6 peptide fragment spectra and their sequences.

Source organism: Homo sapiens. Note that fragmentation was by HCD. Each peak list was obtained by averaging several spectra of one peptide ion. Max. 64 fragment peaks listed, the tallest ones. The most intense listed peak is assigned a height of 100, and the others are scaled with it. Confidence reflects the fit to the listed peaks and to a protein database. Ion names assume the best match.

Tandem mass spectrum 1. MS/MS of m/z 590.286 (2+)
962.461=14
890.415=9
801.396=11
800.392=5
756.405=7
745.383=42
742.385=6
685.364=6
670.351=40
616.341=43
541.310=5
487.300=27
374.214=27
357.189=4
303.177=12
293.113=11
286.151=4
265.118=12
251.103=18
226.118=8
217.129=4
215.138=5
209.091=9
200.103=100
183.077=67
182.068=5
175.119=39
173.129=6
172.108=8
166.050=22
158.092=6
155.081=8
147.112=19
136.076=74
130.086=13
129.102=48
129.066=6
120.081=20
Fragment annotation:
mz,ion
175.119,y1+
303.177,y2+
374.214,y3+
487.300,y4+
616.341,y5+
745.383,y6+
158.092,y1-NH3+
286.151,y2-NH3+
357.189,y3-NH3+
136.076,imm. Y
Shortlist: {"(ac)-TQYEEIAQR": "firm, 99%"}

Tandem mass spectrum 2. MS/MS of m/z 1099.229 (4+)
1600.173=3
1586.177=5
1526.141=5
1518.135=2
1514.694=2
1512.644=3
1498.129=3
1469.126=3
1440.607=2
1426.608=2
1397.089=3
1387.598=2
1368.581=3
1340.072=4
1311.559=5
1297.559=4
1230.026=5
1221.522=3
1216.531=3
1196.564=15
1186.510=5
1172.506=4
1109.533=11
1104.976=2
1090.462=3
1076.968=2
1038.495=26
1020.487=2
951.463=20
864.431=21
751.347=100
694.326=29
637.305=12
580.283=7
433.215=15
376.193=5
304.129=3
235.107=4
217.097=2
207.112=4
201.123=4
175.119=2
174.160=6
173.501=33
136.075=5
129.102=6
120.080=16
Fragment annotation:
mz,ion
175.119,y1+
376.193,y4+
433.215,y5+
580.283,y6+
637.305,y7+
694.326,y8+
751.347,y9+
864.431,y10+
951.463,y11+
1038.495,y12+
1109.533,y13+
1196.564,y14+
1514.694,y18+
235.107,b2+
1104.976,b24++
1186.510,b25++
1230.026,b26++
1311.559,b27++
1340.072,b28++
1368.581,b29++
1397.089,b30++
1440.607,b31++
1469.126,b32++
1526.141,b34++
1020.487,y12-H2O+
217.097,b2-H2O+
304.129,b3-H2O+
207.112,a2+
201.123,internal-SL
120.080,imm. F
136.075,imm. Y
Shortlist: {"FSSSSGYGGGSSRVC(cam)GRGGGGSFGYSYGGGSGGGFSASSLGGGFGGGSR": "good, 90%"}

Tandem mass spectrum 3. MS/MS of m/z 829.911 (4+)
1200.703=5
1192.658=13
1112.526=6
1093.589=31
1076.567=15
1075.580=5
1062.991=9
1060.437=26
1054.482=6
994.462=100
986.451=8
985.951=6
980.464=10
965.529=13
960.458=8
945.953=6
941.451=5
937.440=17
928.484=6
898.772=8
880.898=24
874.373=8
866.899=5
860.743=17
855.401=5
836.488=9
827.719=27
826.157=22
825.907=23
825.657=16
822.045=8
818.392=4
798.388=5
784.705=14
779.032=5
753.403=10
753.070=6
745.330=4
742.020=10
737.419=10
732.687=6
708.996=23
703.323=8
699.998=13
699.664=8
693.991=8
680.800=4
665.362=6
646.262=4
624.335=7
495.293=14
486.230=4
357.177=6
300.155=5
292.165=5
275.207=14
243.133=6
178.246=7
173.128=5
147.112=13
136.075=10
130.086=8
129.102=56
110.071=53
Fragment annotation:
mz,ion
147.112,y1+
275.207,y2+
495.293,y4+
624.335,y5+
737.419,y6+
836.488,y7+
965.529,y8+
1093.589,y9+
1192.658,y10+
665.362,y11++
753.070,y20+++
486.230,b4+
646.262,b5+
745.330,b6+
874.373,b7+
1060.437,b9+
680.800,b12++
880.898,b16++
937.440,b17++
994.462,b18++
1062.991,b19++
708.996,b19+++
1112.526,b20++
742.020,b20+++
784.705,b21+++
827.719,b22+++
860.743,b23+++
941.451,b25+++
960.458,b26+++
129.102,y1-H2O+
130.086,y1-NH3+
1075.580,y9-H2O+
1076.567,y9-NH3+
985.951,b18-NH3++
1054.482,b19-NH3++
825.657,precursor-NH3++++
243.133,internal-EL
292.165,internal-YK
300.155,internal-VEA
357.177,internal-ELN
110.071,imm. H
136.075,imm. Y
753.403,y20+++ isotope
825.907,precursor-NH3++++ isotope
826.157,precursor-NH3++++ 2nd isotope
986.451,b18-NH3++ isotope
Shortlist: {"REAEC(cam)VEADSGRLASELNHVQEVLEGYKK": "firm, 99%"}

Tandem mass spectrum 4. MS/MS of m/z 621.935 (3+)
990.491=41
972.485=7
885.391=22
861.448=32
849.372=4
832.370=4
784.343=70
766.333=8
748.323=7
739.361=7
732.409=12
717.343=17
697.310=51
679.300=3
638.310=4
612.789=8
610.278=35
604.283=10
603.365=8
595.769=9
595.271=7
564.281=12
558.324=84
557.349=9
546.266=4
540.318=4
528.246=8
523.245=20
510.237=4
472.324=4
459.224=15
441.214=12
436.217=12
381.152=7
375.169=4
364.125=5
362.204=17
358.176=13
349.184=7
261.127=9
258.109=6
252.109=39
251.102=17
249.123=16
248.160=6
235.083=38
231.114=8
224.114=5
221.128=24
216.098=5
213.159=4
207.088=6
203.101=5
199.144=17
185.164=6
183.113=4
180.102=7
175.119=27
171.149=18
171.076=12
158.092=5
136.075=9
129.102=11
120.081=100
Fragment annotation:
mz,ion
175.119,y1+
349.184,y3+
436.217,y4+
523.245,y5+
610.278,y6+
697.310,y7+
784.343,y8+
216.098,b2+
158.092,y1-NH3+
679.300,y7-H2O+
766.333,y8-H2O+
Shortlist: {"QSADSSSSRSSSSSSSSSR": "good, 90%"}

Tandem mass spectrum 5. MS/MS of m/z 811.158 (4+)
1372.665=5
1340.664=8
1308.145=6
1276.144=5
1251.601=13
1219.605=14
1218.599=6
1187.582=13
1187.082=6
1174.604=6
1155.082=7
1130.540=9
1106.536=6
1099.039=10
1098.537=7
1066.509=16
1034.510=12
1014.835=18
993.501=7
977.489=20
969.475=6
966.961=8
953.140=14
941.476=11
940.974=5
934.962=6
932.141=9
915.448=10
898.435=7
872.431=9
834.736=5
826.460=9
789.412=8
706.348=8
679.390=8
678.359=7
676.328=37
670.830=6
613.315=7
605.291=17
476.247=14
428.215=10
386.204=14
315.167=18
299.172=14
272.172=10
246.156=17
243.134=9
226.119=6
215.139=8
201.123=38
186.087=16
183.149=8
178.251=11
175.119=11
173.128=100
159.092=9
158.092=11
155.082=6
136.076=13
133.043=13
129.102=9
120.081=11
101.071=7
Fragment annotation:
mz,ion
175.119,y1+
246.156,y2+
476.247,y4+
605.291,y5+
676.328,y6+
789.412,y7+
977.489,y9+
1106.536,y10+
201.123,b2+
315.167,b3+
386.204,b4+
158.092,y1-NH3+
1218.599,b22-NH3++
173.128,a2+
186.087,internal-NA
215.139,internal-TL
243.134,internal-LE
299.172,internal-NAL
428.215,internal-NALE
101.071,imm. Q
Shortlist: {"TVNALEIELQAQHSMRNSLESTLAETEAR": "good, 90%"}

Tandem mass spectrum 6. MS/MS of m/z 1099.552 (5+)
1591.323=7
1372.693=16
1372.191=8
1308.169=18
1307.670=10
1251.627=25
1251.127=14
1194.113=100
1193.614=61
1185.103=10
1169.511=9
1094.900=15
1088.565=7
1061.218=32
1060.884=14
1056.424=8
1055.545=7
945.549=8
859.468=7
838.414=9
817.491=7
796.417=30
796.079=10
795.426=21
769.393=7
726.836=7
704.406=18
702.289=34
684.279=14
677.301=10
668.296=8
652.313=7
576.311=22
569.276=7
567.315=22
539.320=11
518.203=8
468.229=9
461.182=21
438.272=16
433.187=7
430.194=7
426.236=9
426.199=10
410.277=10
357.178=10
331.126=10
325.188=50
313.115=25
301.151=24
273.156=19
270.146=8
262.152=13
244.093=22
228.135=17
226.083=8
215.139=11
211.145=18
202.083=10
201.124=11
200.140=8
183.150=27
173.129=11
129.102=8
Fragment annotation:
mz,ion
262.152,y2+
576.311,y5+
704.406,y6+
817.491,y7+
945.549,y8+
1193.614,y20++
796.079,y20+++
1251.127,y21++
1307.670,y22++
1372.191,y23++
1060.884,y27+++
202.083,b3+
301.151,b4+
461.182,b5+
518.203,b6+
702.289,b8+
1056.424,b11+
1169.511,b12+
1185.103,y20-NH3++
684.279,b8-H2O+
273.156,a4+
433.187,a5+
313.115,internal-NES-H2O
325.188,internal-PLN
331.126,internal-NES
357.178,internal-NLE
426.236,internal-TPLN
430.194,internal-SVNE
438.272,internal-PLNL
468.229,internal-PPC(cam)I
567.315,internal-PLNLE
569.276,internal-PPC(cam)IT
652.313,internal-PSPPC(cam)I
1061.218,y27+++ isotope
1194.113,y20++ isotope
1251.627,y21++ isotope
1308.169,y22++ isotope
1372.693,y23++ isotope
Shortlist: {"SGGVC(cam)GPSPPC(cam)ITTVSVNESLLTPLNLEIDPNAQC(cam)VKQEEKEQIKSLNSR": "good, 90%"}